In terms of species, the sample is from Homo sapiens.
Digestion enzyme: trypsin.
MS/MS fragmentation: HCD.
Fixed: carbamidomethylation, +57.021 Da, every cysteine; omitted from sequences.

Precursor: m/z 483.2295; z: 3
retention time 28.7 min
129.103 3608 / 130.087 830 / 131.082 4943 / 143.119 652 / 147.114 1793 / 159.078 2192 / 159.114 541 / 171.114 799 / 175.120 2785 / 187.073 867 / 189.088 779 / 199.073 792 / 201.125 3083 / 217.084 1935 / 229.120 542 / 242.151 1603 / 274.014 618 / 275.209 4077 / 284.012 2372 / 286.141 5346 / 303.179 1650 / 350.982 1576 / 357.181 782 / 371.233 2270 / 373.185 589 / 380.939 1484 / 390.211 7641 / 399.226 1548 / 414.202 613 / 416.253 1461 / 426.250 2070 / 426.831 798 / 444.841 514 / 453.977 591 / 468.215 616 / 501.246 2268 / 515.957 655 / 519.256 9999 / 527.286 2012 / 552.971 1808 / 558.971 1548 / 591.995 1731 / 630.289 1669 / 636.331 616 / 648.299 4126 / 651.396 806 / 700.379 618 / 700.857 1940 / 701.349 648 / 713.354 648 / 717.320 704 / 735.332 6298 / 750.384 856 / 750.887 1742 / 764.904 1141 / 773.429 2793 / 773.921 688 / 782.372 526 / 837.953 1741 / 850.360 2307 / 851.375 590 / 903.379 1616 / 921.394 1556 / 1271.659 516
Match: LGDLQADSEESQR
Estimated probability: 0.99
PTMs: none
Calculated monoisotopic mass: 1446.6587 Da
Error: +5.5 ppm
Cleavages seen: 11 of 12
Residues whose order the peaks leave open: L1-G2
Fragment assignments: 519.256 y4; 390.211 y3; 735.332 y6; 286.141 b3; 648.299 y5; 201.125 internal DL-CO; 175.120 y1; 850.360 y7; 371.233 a4; 501.246 y4-H2O; 159.078 internal AD-CO; 527.286 b5; 217.084 internal SE; 630.289 y5-H2O; 303.179 y2; 903.379 y8-H2O; 242.151 internal LQ; 921.394 y8; 399.226 b4; 187.073 internal AD; 171.114 b2; 199.073 internal SE-H2O; 357.181 internal DLQ; 189.088 internal SE-CO; 717.320 y6-H2O; 143.119 a2; 713.354 b7; 414.202 internal GDLQ; 373.185 y3-NH3; 229.120 internal DL; 782.372 b8-H2O